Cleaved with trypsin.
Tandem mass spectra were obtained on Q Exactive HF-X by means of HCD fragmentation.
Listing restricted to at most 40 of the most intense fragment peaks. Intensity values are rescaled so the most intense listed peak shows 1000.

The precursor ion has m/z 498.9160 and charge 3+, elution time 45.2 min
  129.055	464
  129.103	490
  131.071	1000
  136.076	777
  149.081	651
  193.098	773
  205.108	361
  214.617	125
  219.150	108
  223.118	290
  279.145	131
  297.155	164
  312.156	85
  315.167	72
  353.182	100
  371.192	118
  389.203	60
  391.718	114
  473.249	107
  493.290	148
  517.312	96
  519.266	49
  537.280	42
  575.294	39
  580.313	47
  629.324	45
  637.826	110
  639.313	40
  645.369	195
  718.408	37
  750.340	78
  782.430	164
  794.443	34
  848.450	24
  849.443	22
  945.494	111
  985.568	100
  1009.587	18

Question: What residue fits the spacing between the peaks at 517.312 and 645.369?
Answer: The residue mass of glutamine (Q) is 128.059, which matches the gap of 128.057.

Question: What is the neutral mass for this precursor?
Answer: Evaluating 3 × (m/z − 1.00728) gives 1493.726 Da.

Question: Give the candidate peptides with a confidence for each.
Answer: GYDTIYHQLQTR
Confidence: confident, 99%

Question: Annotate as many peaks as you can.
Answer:
y4	517.31
y5 +Q	645.37
y6 +H	782.43
y6^2	391.72
y7 +Y	945.49
y7^2	473.25
y9^2 +TI	580.31
y10^2 +D	637.83
y10-NH3^2	629.32
a2	193.10
imm Y	136.08

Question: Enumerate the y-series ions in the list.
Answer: y4, y5, y6, y7, y9 and y10.

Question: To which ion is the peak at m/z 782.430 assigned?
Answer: m/z 782.430 is y6: the last 6 residues (HQLQTR), charge 1+.

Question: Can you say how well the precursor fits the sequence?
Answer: We calculate m/z 498.9160, so the error is -0.1 ppm.